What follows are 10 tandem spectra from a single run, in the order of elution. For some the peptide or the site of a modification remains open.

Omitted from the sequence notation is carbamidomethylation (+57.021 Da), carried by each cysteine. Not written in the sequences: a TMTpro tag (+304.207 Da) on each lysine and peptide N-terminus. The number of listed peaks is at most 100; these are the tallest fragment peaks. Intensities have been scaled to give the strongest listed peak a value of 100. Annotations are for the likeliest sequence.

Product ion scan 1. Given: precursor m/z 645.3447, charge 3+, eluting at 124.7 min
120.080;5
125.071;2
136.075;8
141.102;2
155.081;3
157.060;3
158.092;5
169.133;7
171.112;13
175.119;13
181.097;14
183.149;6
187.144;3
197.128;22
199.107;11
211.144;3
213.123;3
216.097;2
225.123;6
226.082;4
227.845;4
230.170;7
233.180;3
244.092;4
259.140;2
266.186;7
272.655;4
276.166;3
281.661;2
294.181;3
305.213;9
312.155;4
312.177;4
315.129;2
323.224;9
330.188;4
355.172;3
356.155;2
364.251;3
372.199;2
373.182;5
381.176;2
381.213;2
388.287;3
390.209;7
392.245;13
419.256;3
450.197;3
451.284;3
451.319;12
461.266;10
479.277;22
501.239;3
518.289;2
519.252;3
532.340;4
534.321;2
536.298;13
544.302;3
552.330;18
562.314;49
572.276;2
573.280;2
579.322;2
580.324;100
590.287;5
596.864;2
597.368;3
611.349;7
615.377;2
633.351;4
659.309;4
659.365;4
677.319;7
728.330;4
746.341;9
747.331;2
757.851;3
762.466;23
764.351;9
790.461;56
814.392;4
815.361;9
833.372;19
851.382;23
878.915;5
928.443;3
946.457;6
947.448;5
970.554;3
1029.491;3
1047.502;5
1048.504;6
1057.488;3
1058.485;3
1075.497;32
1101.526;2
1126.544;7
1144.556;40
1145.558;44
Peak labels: no assignments
Match: no confident match

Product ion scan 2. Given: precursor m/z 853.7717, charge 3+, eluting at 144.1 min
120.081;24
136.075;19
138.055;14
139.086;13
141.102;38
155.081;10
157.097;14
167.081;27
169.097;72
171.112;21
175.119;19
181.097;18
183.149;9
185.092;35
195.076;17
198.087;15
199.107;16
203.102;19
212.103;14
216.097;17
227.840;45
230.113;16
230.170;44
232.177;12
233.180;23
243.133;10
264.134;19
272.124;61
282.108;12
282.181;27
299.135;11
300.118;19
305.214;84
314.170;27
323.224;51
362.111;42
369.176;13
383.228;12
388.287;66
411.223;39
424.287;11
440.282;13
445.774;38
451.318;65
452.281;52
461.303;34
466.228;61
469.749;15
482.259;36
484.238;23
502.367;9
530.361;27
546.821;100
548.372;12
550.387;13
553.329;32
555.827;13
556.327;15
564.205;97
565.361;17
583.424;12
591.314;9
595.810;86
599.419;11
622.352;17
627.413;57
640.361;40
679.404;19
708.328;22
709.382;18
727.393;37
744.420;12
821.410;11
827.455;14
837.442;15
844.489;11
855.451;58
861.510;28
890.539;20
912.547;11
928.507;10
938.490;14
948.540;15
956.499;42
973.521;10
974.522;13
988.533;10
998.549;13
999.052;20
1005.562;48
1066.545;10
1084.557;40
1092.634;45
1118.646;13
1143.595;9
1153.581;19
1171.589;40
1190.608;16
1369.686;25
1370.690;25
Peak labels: 546.82: y8-H3PO4²⁺; 564.21: y5; 595.81: y8²⁺; 305.21: tag ion; 272.12: y3-H3PO4; 466.23: y5-H3PO4; 855.45: b5; 627.41: PPK internal; 452.28: b1; 1092.63: y8-H3PO4; 956.50: b6; 362.11: PPS[Phospho] internal; 1084.56: b7; 640.36: b3; 1171.59: b8; 727.39: b4; 185.09: y2-H2O; 553.33: b2; 1370.69: y10-H2O; 1369.69: b10; 120.08: immonium F; 999.05: b13²⁺ 13C; 1153.58: b8-H2O; 203.10: y2; 709.38: b4-H2O; 622.35: b3-H2O; 1190.61: y8; 837.44: b5-H2O; 827.46: a5; 938.49: b6-H2O; 369.18: y4-H3PO4; 998.55: b13²⁺; 424.29: a1; 1066.55: b7-H2O; 928.51: a6; 1143.60: a8
Match: FTSSQTQSPTPPKPPS[Phospho]PS, probability 75% or FTSSQTQSPTPPKPPSPS[Phospho], probability 25%
Too few site-determining ions to place the modification firmly.
Species: Homo sapiens

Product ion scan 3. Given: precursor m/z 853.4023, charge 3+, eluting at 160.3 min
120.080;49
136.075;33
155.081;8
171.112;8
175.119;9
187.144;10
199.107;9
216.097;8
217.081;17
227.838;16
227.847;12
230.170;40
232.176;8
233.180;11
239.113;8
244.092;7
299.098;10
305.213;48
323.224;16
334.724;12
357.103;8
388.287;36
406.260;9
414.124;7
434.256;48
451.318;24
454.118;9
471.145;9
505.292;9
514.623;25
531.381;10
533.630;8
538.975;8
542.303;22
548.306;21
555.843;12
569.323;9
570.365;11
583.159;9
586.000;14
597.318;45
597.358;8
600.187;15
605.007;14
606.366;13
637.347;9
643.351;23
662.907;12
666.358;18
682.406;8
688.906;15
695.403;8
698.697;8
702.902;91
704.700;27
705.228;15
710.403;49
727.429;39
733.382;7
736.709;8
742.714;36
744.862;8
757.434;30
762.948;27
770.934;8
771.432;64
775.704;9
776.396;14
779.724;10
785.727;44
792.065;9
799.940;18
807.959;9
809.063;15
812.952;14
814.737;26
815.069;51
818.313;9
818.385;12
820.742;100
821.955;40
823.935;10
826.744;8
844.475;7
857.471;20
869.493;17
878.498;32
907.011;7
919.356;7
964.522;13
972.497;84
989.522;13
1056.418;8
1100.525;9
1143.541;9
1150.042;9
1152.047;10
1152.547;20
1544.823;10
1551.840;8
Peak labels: 820.74: precursor-H3PO4³⁺; 702.90: b6²⁺; 972.50: b5; 771.43: b7²⁺; 710.40: b3; 120.08: immonium F; 434.26: b1; 305.21: tag ion; 597.32: b2; 821.96: b8²⁺; 136.08: immonium Y; 878.50: b9²⁺; 857.47: b4; 869.49: b9-H2O²⁺; 217.08: y2-H2O; 705.23: y7-H3PO4; 812.95: b8-H2O²⁺; 964.52: b11²⁺; 570.37: KH internal; 569.32: a2; 818.31: y8-H3PO4; 406.26: a1; 239.11: HT internal; 744.86: y11-H3PO4²⁺; 216.10: NE-CO internal; 171.11: LG internal; 682.41: a3; 695.40: FDK internal; 1056.42: y10-H3PO4; 907.01: b10²⁺; 919.36: y9-H3PO4; 244.09: NE internal
Match: EYLFDKHTLGDS[Phospho]DNES, probability 80% or EYLFDKHTLGDSDNES[Phospho], probability 20%
Too few site-determining ions to place the modification firmly.
Species: Homo sapiens

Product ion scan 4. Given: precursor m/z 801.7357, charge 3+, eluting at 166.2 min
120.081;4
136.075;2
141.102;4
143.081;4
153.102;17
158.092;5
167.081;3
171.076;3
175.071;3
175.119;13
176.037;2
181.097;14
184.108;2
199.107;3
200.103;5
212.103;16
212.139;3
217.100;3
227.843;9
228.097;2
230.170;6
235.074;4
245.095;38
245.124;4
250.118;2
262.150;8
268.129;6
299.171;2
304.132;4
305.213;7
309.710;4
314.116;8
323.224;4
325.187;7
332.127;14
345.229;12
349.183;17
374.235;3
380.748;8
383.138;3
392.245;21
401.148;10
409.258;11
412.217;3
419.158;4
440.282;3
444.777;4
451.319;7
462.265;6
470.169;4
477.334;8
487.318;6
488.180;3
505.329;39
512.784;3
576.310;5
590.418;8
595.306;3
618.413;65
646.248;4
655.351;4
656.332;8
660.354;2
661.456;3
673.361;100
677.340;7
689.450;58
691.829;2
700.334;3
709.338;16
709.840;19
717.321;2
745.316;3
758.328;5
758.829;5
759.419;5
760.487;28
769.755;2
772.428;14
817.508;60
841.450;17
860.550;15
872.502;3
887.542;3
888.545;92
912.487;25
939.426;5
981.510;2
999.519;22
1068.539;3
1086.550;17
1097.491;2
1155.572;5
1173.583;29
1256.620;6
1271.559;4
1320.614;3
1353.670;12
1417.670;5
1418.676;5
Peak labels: 673.36: y6; 888.55: b7; 618.41: b3; 817.51: b6; 689.45: b4; 505.33: b2; 245.10: PM[Oxidation] internal; 1173.58: y12-H3PO4; 760.49: b5; 912.49: y9-H3PO4; 999.52: y10-H3PO4; 392.25: b1; 709.84: y14-H3PO4²⁺ 13C; 349.18: y3; 841.45: y8-H3PO4; 1086.55: y11-H3PO4; 212.10: PN internal; 709.34: y14-H3PO4²⁺; 860.55: a7; 332.13: PM[Oxidation]S internal; 772.43: y7; 175.12: y1; 314.12: PM[Oxidation]S-H2O internal; 262.15: y2; 656.33: y6-NH3; 477.33: a2; 590.42: a3; 305.21: tag ion; 325.19: PNL internal; 462.27: y4; 487.32: b2-H2O; 1418.68: y14-H3PO4 13C; 758.83: y14²⁺ 13C; 758.33: y14²⁺; 1417.67: y14-H3PO4; 939.43: y8; 200.10: AAG internal; 158.09: y1-NH3; 576.31: y5; 419.16: PM[Oxidation]SS internal; 143.08: AA internal; 655.35: y6-H2O; 1271.56: y12; 235.07: M[Oxidation]S internal; 245.12: y2-NH3; 661.46: a4; 217.10: PM[Oxidation]-CO internal; 412.22: PNLS internal; 1320.61: y13-H3PO4; 175.07: SS internal; 1097.49: y10; 184.11: PN-CO internal
Match: SLLAAGAPM[Oxidation]SSSAS[Phospho]VPNLSSR, probability 98%
Theoretical neutral mass: 2402.1837 Da
Bond coverage: 17 of 20
Species: Homo sapiens
Order taken from the database: P8-M9, S12-A13

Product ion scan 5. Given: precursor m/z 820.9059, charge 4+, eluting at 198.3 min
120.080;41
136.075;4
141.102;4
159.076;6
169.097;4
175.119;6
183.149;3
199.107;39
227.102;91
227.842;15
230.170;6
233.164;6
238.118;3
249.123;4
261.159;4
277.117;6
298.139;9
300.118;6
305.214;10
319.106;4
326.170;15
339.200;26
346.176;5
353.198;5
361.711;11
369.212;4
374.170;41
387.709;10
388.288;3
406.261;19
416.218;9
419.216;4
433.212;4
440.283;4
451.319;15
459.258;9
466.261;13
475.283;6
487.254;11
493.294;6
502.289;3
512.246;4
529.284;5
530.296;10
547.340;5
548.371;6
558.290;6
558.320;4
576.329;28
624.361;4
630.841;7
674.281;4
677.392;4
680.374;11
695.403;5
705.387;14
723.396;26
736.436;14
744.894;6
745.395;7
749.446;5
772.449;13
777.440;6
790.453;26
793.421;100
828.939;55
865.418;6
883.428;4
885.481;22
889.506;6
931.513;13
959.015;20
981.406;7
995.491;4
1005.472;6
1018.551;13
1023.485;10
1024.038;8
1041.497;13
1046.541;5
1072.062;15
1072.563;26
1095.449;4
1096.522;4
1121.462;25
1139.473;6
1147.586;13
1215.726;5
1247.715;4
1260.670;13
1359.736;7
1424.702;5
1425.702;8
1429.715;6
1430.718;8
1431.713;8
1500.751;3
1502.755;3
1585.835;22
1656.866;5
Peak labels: no assignments
Match: unassigned

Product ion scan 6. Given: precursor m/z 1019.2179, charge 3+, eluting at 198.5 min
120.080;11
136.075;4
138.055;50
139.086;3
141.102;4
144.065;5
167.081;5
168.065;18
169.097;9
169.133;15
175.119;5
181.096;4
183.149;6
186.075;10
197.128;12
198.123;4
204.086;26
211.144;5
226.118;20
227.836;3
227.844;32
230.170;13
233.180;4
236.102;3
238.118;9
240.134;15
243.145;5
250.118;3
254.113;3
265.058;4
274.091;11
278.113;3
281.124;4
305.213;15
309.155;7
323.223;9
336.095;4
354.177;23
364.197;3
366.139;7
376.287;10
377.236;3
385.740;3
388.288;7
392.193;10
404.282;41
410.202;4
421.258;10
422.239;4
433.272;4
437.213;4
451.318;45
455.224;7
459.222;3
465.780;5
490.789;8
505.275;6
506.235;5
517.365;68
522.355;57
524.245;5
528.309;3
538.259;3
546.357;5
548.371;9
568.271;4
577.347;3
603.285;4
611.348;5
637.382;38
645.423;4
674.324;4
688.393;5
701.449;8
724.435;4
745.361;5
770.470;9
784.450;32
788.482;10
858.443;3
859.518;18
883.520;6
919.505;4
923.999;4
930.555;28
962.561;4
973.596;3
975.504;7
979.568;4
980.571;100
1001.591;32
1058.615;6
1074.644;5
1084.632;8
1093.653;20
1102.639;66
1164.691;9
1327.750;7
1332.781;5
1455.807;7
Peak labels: 980.57: y6; 517.37: b2; 1102.64: b9; 522.36: y2; 451.32: y1; 404.28: b1; 637.38: y3; 784.45: y4; 1001.59: b8; 930.56: b7; 354.18: PQQ internal; 226.12: PQ internal; 1093.65: y7; 859.52: b6; 169.13: PV-CO internal; 305.21: tag ion; 240.13: PAA internal; 197.13: PV internal; 120.08: immonium F; 788.48: b5; 376.29: a1; 169.10: PA internal; 1164.69: y8; 770.47: b5-H2O; 490.79: y6²⁺; 1084.63: b9-H2O; 701.45: b4; 1455.81: b12; 455.22: TPQQ internal; 1327.75: b11; 883.52: y5; 183.15: LP-CO internal; 1332.78: y10; 1074.64: a9; 211.14: LP internal; 141.10: PA-CO internal; 198.12: PQ-CO internal; 973.60: a8; 459.22: PVFN[Deamidated] internal
Match: VLPSSAAATPQQT[Phospho]SPAALPVFN[Deamidated]AK, probability 90%
Theoretical neutral mass: 3054.6288 Da
Bond coverage: 19 of 23
Species: Homo sapiens
Order taken from the database: P3-S4, P10-Q11, T13-S14, P15-A16

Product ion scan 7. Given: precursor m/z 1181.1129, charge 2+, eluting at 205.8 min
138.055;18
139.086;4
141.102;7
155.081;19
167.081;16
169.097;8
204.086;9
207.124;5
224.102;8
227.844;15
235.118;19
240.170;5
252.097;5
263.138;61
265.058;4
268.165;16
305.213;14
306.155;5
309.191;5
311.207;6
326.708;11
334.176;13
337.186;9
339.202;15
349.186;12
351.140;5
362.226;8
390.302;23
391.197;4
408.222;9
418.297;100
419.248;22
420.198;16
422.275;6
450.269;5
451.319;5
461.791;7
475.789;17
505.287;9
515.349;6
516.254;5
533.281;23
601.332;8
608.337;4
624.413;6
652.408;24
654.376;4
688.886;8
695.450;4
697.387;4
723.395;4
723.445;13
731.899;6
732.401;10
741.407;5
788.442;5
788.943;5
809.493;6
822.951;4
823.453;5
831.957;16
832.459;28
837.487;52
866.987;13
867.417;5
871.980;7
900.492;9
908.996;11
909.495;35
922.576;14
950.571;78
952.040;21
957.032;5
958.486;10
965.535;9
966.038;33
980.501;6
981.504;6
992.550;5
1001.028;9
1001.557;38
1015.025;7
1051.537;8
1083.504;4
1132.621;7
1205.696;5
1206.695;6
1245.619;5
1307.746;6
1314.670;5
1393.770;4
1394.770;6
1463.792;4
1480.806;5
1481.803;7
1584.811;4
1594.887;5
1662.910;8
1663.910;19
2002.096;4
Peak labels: 418.30: b1; 950.57: b6; 263.14: y2; 837.49: b5; 832.46: b14-H3PO4²⁺ 13C; 652.41: b3; 533.28: PHANI internal; 390.30: a1; 268.17: PGL internal; 420.20: PHAN internal; 831.96: b14-H3PO4²⁺; 339.20: PGLA internal; 922.58: a6; 305.21: tag ion; 723.45: b4; 334.18: y3; 909.00: b16-H3PO4²⁺; 732.40: b12-H2O²⁺ 13C; 965.54: b17-H3PO4²⁺; 1662.91: b14-H3PO4; 601.33: y6; 1481.80: b12 13C; 731.90: b12-H2O²⁺; 624.41: a3; 1394.77: b11 13C; 515.35: b2; 1206.70: b9 13C; 809.49: a5; 1205.70: b9; 788.94: b13-H2O²⁺ 13C; 1480.81: b12; 306.16: PHA internal; 788.44: b13-H2O²⁺; 695.45: a4; 1393.77: b11; 697.39: b11²⁺
Match: LPHANIPSATSSLS[Phospho]PGLAPF, probability 65% or LPHANIPSATSS[Phospho]LSPGLAPF, probability 30%
Too few site-determining ions to place the modification firmly.
Species: Homo sapiens

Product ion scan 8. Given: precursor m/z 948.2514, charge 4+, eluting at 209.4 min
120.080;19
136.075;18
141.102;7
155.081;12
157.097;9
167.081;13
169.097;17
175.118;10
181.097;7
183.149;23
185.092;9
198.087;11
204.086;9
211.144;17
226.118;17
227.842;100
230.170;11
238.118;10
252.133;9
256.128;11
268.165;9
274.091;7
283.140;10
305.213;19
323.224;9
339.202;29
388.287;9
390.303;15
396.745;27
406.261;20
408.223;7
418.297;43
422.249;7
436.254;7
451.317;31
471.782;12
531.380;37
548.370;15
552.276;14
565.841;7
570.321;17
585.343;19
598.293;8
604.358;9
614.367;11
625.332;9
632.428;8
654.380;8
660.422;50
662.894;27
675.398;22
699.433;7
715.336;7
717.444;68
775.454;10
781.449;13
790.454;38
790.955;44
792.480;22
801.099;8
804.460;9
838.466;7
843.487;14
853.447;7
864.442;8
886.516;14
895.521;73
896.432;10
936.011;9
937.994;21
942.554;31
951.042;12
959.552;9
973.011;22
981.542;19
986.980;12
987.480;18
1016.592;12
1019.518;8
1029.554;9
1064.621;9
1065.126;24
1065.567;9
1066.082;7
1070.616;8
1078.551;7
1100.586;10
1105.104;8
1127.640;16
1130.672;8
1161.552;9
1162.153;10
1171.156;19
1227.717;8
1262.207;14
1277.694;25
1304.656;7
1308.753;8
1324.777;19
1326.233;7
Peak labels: 895.52: y17²⁺; 717.44: b4; 660.42: b3; 790.96: y15²⁺ 13C; 418.30: b1; 790.45: y15²⁺; 531.38: b2; 942.55: b6; 339.20: PLQ internal; 396.75: y7²⁺; 662.89: y12²⁺; 1065.13: y20²⁺ 13C; 792.48: y7; 1324.78: y12; 305.21: tag ion; 1171.16: y23-H3PO4²⁺; 1127.64: y22-H3PO4²⁺; 390.30: a1; 886.52: y17-H2O²⁺; 781.45: y15-H2O²⁺; 951.04: y18-NH3²⁺; 1016.59: y9-NH3; 256.13: PAS internal; 614.37: y11²⁺; 175.12: y1; 775.45: y7-NH3; 283.14: GPQ internal; 238.12: PAS-H2O internal; 959.55: y18²⁺; 1064.62: y20²⁺; 268.17: PGL internal; 252.13: PPG internal; 654.38: y12-NH3²⁺; 632.43: a3; 1130.67: y10; 1227.72: y11; 1070.62: b7; 565.84: y10²⁺; 436.25: PLQP internal; 699.43: b4-H2O
Match: ILEGPQQS[Phospho]LSGS[Phospho]PLQPIPASPPPQIPPGLRPR with an M+1 precursor, probability 90%
Theoretical neutral mass: 3787.9752 Da
Bond coverage: 15 of 31
Species: Homo sapiens
Order taken from the database: P5-Q6, S8-S12, P13-L14, P16-I17, P18-S20, P23-I25, P26-P31

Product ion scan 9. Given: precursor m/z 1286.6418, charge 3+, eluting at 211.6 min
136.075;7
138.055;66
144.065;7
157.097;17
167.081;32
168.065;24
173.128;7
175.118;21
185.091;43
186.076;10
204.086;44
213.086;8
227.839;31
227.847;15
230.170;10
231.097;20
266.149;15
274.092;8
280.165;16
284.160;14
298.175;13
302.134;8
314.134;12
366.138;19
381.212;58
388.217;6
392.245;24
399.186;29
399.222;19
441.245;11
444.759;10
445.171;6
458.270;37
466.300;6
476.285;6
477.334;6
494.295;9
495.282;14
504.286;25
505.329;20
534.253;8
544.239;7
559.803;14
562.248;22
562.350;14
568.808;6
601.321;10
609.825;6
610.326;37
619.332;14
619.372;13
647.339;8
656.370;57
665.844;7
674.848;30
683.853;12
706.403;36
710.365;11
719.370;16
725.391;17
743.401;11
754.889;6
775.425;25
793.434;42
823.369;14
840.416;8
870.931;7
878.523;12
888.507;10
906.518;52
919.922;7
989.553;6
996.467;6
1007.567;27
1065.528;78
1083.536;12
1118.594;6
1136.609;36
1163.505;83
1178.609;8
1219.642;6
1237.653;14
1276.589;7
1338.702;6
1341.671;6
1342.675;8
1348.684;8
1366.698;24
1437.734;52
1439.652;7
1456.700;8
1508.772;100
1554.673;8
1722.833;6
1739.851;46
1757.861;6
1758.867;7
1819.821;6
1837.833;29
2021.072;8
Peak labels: 1508.77: b13; 1163.51: y10; 1065.53: y10-H3PO4; 656.37: y6; 1437.73: b12; 906.52: b7; 1739.85: y16-H3PO4; 185.09: PS internal; 793.43: b6; 458.27: y4; 706.40: b5; 1136.61: b9; 167.08: PS-H2O internal; 1837.83: y16; 399.19: PSVD internal; 1007.57: b8; 775.43: b6-H2O; 392.25: b1; 1366.70: b11; 562.25: PSVDY internal; 175.12: y1; 505.33: b2; 231.10: TE internal; 399.22: PSLT internal; 725.39: y7-H3PO4; 157.10: PS-CO internal; 280.17: y5²⁺; 266.15: PSV-H2O internal; 284.16: PSV internal; 1237.65: b10; 823.37: y7; 562.35: b3; 298.18: PSL internal; 619.37: b4; 878.52: a7; 441.25: y4-NH3; 888.51: b7-H2O; 213.09: TE-H2O internal; 302.13: TEA internal; 840.42: y8-H3PO4; 1178.61: y11-H3PO4; 1342.68: y12-H3PO4 13C; 1456.70: y13-H3PO4; 1554.67: y13; 1348.68: b11-H2O; 1276.59: y11; 136.08: immonium Y; 1439.65: y12; 1819.82: y16-H2O; 1338.70: a11; 1219.64: b10-H2O; 1341.67: y12-H3PO4; 477.33: a2; 989.55: b8-H2O; 1118.59: b9-H2O
Match: SLGGSSLTETEAAPSLTLPSVDYIPQDS[Phospho]PTPSVR with an M+1 precursor, probability 98%
Theoretical neutral mass: 3855.8992 Da
Bond coverage: 23 of 33
Species: Homo sapiens
Order taken from the database: P14-L18, P19-V21, P25-D27, P31-V33

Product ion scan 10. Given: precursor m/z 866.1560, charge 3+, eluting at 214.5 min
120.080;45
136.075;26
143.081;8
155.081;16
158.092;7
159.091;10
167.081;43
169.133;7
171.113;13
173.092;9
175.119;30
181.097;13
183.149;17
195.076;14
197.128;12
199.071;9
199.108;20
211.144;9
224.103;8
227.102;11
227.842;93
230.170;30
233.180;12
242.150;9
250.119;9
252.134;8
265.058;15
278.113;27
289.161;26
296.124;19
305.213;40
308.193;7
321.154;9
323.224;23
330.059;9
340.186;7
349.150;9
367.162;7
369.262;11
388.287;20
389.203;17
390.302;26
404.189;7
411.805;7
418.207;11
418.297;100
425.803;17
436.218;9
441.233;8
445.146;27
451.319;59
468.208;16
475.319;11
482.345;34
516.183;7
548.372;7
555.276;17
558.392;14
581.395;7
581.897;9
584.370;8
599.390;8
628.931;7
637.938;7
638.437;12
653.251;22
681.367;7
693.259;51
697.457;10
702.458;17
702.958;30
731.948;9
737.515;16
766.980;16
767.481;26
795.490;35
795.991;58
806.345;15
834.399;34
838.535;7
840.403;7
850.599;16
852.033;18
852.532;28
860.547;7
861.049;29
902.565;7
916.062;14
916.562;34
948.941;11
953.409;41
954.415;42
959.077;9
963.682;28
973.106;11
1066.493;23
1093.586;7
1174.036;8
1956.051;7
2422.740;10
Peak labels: 795.99: b9²⁺ 13C; 305.21: tag ion; 795.49: b9²⁺; 482.35: b3²⁺; 852.53: b10²⁺ 13C; 963.68: b3; 767.48: b8²⁺ 13C; 653.25: y6; 852.03: b10²⁺; 425.80: b2²⁺; 555.28: y6-H3PO4; 702.46: b7²⁺; 389.20: y4; 766.98: b8²⁺; 850.60: b2; 737.52: b1; 916.06: b11²⁺; 369.26: b1²⁺; 173.09: y2-H2O; 581.90: b5²⁺ 13C; 581.40: b5²⁺; 628.93: b6-H2O²⁺; 637.94: b6²⁺
Match: KIIPTLEEGLQLPS[Phospho]PTAT, probability 99%
Theoretical neutral mass: 2595.4422 Da
Bond coverage: 12 of 17
Species: Homo sapiens
Order taken from the database: P4-T5, P13-S14, P15-T18

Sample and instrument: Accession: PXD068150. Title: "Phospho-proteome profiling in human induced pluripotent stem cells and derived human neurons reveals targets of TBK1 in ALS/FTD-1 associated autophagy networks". Material from Homo sapiens was analysed. Sample conditions: method: TMTpro 18-plex, Orbitrap HCD MS2. Cleaved with trypsin. The data were collected using HCD fragmentation.